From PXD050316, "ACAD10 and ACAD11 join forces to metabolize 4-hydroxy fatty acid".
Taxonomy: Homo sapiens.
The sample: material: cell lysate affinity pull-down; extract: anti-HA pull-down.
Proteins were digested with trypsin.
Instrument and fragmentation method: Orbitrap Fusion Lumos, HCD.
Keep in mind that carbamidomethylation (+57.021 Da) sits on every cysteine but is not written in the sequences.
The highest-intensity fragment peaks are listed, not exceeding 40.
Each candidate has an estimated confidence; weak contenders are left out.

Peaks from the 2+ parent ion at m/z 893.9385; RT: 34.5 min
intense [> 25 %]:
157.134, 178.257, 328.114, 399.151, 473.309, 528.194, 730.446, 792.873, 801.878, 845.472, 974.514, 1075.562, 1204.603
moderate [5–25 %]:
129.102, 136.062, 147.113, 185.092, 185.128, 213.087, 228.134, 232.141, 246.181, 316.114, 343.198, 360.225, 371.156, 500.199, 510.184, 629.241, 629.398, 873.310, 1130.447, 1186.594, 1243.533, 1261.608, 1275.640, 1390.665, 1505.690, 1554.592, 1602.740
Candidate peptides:
* ALPDDAETEDTGVLNVK (confidence 0.99)
Molecular formula: C75H123N19O31; Precursor error: -0.4 ppm; Matched intensity: 85%; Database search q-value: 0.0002; Protein: U3 small nucleolar ribonucleoprotein protein MPP10 (MPHOSPH10, O00566); Position in protein: 334-350; Organism: Homo sapiens; Order taken from the database: A1-L2, G12-V13
Peak identities: 129.102: y1-18, 147.113: y1, 157.134: a2, 185.092: internal PD-28, 185.128: b2, 213.087: internal PD, 228.134: internal LN, 246.181: y2, 316.114: internal DAE, 328.114: internal PDD, 343.198: y3-17, 360.225: y3, 399.151: internal PDDA, 473.309: y4, 528.194: internal PDDAE, 629.241: internal PDDAET, 629.398: y6, 730.446: y7, 792.873: y15-18^2, 801.878: y15^2, 845.472: y8, 974.514: y9, 1075.562: y10, 1186.594: y11-18, 1204.603: y11, 1275.640: y12, 1390.665: y13, 1505.690: y14, 1602.740: y15